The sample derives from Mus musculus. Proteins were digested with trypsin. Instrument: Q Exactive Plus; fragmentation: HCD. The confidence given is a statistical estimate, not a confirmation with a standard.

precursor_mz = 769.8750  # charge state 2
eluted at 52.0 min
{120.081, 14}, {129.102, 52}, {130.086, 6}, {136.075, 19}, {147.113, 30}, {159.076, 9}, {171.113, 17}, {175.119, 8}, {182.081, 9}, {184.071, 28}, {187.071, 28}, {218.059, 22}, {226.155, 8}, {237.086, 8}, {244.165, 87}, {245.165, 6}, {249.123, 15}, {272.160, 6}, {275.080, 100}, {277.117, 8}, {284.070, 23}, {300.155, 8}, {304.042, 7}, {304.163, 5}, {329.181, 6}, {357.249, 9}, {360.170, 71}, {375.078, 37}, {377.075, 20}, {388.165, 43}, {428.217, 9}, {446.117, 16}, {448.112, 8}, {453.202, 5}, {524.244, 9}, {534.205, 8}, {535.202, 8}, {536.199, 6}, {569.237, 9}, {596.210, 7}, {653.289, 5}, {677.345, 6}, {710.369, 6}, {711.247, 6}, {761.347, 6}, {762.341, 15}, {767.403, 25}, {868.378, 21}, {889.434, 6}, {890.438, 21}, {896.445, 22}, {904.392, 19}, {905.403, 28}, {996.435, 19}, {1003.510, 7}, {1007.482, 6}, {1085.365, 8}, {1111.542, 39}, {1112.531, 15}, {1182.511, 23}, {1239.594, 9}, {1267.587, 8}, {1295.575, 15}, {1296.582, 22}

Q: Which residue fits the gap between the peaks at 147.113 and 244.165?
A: The observed gap, 97.052, agrees with the residue mass of proline (P), 97.053.

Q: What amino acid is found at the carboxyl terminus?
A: The residue is lysine (K).

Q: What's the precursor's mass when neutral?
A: The expression (m/z − 1.00728) × 2 evaluates to 1537.735 Da.

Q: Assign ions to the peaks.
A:
| m/z | ion |
|---|---|
| 147.113 | y1 |
| 244.165 | y2 |
| 357.249 | y3 |
| 767.403 | y7 |
| 896.445 | y8 |
| 1111.542 | y10 |
| 1239.594 | y12 |
| 187.071 | b2 |
| 300.155 | b3 |
| 428.217 | b5 |
| 1182.511 | b12 |
| 1295.575 | b13 |
| 129.102 | y1-H2O |
| 130.086 | y1-NH3 |
| 226.155 | y2-H2O |
| 1007.482 | y9-NH3 |
| 159.076 | a2 |
| 272.160 | a3 |
| 1267.587 | a13 |
| 329.181 | internal LGAS |
| 1296.582 | b13 isotope |

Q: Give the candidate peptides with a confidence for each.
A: GELGASQEGSEHIPK - almost certain